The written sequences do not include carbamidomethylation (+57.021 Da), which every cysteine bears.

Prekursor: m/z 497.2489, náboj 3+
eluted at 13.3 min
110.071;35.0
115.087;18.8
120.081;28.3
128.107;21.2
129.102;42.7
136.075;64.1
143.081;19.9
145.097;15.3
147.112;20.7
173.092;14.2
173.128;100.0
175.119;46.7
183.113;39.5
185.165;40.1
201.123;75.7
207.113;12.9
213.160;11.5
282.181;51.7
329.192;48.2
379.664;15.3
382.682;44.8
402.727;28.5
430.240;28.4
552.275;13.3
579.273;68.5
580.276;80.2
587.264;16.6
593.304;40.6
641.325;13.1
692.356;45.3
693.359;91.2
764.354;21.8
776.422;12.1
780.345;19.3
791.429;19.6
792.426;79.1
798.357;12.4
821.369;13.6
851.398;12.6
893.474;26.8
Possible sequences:
1. TVVHCGGSVYTPGR 0.90
Modified residues: only the fixed ones
Elemental formula: C63H100N20O20S
Calculated mass: 1488.7143 Da
Share of listed intensity explained: 46%
Residues whose order the peaks leave open: T1-V2, V3-S8, P12-G13
Peak annotations:
110.071;35.0 "H immonium"
115.087;18.8 "?"
120.081;28.3 "?"
128.107;21.2 "?"
129.102;42.7 "?"
136.075;64.1 "Y immonium"
143.081;19.9 "?"
145.097;15.3 "?"
147.112;20.7 "?"
173.092;14.2 "?"
173.128;100.0 "a2"
175.119;46.7 "y1"
183.113;39.5 "b2-H2O"
185.165;40.1 "?"
201.123;75.7 "b2"
207.113;12.9 "y4-NH3++"
213.160;11.5 "?"
282.181;51.7 "b3-H2O"
329.192;48.2 "y3"
379.664;15.3 "?"
382.682;44.8 "?"
402.727;28.5 "?"
430.240;28.4 "y4"
552.275;13.3 "?"
579.273;68.5 "b5-H2O"
580.276;80.2 "?"
587.264;16.6 "?"
593.304;40.6 "y5"
641.325;13.1 "?"
692.356;45.3 "?"
693.359;91.2 "?"
764.354;21.8 "?"
776.422;12.1 "?"
780.345;19.3 "b8-H2O"
791.429;19.6 "?"
792.426;79.1 "?"
798.357;12.4 "b8"
821.369;13.6 "?"
851.398;12.6 "?"
893.474;26.8 "?"

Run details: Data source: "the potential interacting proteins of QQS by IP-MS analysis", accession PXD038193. Species: Arabidopsis thaliana. The sample was digested using trypsin. Peptides were fragmented with HCD and the spectra were recorded on LTQ.